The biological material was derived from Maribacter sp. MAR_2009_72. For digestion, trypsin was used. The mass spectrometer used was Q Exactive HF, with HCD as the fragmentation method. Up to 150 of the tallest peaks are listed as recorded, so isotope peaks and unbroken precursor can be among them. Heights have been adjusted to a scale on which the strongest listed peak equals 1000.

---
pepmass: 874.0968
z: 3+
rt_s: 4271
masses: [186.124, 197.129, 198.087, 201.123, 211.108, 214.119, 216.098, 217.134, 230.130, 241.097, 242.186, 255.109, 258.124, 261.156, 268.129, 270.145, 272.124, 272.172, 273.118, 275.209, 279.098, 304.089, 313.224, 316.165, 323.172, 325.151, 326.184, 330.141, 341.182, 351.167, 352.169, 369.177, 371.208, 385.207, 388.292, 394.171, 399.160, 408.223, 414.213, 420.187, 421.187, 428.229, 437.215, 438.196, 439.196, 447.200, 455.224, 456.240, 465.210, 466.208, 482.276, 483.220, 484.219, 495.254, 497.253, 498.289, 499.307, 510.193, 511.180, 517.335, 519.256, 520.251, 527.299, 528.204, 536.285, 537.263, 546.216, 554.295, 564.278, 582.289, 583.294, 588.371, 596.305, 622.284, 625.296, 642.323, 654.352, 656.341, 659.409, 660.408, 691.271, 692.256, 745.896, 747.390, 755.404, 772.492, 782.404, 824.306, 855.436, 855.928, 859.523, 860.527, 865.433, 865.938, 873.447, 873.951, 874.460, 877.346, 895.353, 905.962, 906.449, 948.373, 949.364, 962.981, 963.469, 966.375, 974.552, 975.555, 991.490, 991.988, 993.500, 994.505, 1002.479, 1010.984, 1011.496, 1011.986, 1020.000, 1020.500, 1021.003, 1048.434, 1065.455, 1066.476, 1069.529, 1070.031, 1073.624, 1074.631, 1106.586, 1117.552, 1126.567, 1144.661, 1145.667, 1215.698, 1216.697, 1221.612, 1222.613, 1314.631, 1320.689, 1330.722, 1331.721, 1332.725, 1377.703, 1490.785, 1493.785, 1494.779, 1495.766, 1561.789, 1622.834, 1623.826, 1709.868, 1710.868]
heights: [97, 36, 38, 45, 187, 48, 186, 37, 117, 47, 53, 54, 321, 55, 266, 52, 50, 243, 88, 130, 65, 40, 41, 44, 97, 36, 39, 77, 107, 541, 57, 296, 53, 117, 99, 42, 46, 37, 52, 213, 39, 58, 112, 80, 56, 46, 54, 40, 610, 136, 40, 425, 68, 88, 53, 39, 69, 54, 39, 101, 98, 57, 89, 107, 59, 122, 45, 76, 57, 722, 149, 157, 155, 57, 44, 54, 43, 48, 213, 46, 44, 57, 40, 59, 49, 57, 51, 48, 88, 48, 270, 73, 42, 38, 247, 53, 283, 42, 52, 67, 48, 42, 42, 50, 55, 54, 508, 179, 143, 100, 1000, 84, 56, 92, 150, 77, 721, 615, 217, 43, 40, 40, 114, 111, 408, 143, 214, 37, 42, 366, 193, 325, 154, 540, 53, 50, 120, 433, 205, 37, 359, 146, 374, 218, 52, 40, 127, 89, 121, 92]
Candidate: LN(-nh3)GTNVGGNTSEYDAAVDSLAAEIKK (prob. 70%)
Neutral mass: 2619.269 Da
Fragment matches: y2 275.21, y3 388.29, y4 517.34, y5 588.37, y6 659.41, y7 772.49, y8 859.52, y9 974.55, y10 1073.62, y11 1144.66, y12 1215.70, y13 1330.72, y14 1493.79, y14^2 747.39, y15 1622.83, y16 1709.87, y16^2 855.44, y17^2 905.96, y18^2 962.98, y19^2 991.49, y20^2 1020.00, y21^2 1069.53, y22^2 1126.57, b2 211.11, b3 268.13, b4 369.18, b5 483.22, b6 582.29, y20-H2O^2 1010.98, y20-NH3^2 1011.50, y22-H2O^2 1117.55, b4-H2O 351.17, b5-H2O 465.21, b6-H2O 564.28, b7-NH3 622.28, a4 341.18, a5 455.22, a6 554.30, NV-CO internal 186.12, TN-H2O internal 198.09, SL internal 201.12, NV internal 214.12, TN internal 216.10, IK internal 242.19, GTN-H2O internal 255.11, AAE internal 272.12, GTN internal 273.12, YD internal 279.10, GGNT internal 330.14, LAAE internal 385.21, b4-H2O+i 352.17, b5+i 484.22, b6+i 583.29, y6+i 660.41, y8+i 860.53, y9+i 975.56, y19^2+i 991.99, y20^2+i 1020.50, y20^2+2i 1021.00, y21^2+i 1070.03, y10+i 1074.63, y11+i 1145.67, y12+i 1216.70, y13+i 1331.72, y13+2i 1332.73, y14+i 1494.78, y15+i 1623.83, y16+i 1710.87